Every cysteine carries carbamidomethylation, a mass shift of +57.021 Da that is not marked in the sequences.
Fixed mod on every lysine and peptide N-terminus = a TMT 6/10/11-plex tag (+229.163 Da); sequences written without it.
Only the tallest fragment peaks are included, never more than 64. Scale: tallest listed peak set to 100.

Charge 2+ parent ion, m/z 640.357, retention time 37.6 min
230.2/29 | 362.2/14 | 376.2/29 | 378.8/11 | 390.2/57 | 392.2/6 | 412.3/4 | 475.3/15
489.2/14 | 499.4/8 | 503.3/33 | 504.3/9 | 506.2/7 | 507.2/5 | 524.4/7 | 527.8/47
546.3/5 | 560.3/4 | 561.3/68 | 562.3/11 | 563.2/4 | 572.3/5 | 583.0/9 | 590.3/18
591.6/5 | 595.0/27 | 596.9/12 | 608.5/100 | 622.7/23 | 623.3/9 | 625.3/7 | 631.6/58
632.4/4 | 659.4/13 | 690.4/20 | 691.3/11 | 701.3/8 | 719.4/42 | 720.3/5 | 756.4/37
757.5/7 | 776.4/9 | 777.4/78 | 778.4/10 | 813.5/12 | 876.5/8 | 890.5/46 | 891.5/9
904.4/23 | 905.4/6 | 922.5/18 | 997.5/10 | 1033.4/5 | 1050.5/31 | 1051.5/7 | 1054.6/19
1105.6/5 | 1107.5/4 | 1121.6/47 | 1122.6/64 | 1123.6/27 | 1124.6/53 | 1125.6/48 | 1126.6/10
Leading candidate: CISEGQK
Conf.: near certain, 99%
Also possible: none found
Modifications: only the fixed ones
Elemental formula: C48[13C]8H96N12[15N]2O17S
Calculated mass: 1278.7008 Da
Backbone bonds with an ion: 6 of 6
Observed mass: 1278.699 Da
Order not fixed by the main ion series: none
Labelled peaks:
230.2/29 = none | 362.2/14 = a(1) | 376.2/29 = y(1) | 378.8/11 = none | 390.2/57 = b(1) | 392.2/6 = none | 412.3/4 = none | 475.3/15 = a(2)
489.2/14 = none | 499.4/8 = none | 503.3/33 = b(2) | 504.3/9 = y(2) | 506.2/7 = none | 507.2/5 = none | 524.4/7 = none | 527.8/47 = none
546.3/5 = none | 560.3/4 = none | 561.3/68 = y(3) | 562.3/11 = none | 563.2/4 = none | 572.3/5 = b(3)-H2O | 583.0/9 = none | 590.3/18 = b(3)
591.6/5 = none | 595.0/27 = none | 596.9/12 = none | 608.5/100 = none | 622.7/23 = none | 623.3/9 = none | 625.3/7 = none | 631.6/58 = parent-H2O^2
632.4/4 = none | 659.4/13 = none | 690.4/20 = y(4) | 691.3/11 = y(4) isotope | 701.3/8 = b(4)-H2O | 719.4/42 = b(4) | 720.3/5 = b(4) isotope | 756.4/37 = none
757.5/7 = none | 776.4/9 = b(5) | 777.4/78 = y(5) | 778.4/10 = y(5) isotope | 813.5/12 = none | 876.5/8 = a(6) | 890.5/46 = y(6) | 891.5/9 = y(6) isotope
904.4/23 = b(6) | 905.4/6 = b(6) isotope | 922.5/18 = none | 997.5/10 = none | 1033.4/5 = none | 1050.5/31 = none | 1051.5/7 = none | 1054.6/19 = none
1105.6/5 = none | 1107.5/4 = none | 1121.6/47 = none | 1122.6/64 = none | 1123.6/27 = none | 1124.6/53 = none | 1125.6/48 = none | 1126.6/10 = none

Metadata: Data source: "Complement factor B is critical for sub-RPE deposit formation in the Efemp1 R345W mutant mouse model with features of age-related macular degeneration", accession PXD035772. organism=Mus musculus. The study tests whether alternative complement pathway factor B (Cfb) is needed for sub-RPE deposit formation in Efemp1 R345W knock-in mice, a model with features of age-related macular degeneration. Eye proteomes from aged mice of different genotypes were compared by TMT11 multiplexed quantitative proteomics. All runs are fractions of one pooled labelled sample. Protease: trypsin. The instrument was Orbitrap Fusion Lumos, and the fragmentation method was CID. Expect fragment mass errors of up to 0.5 m/z.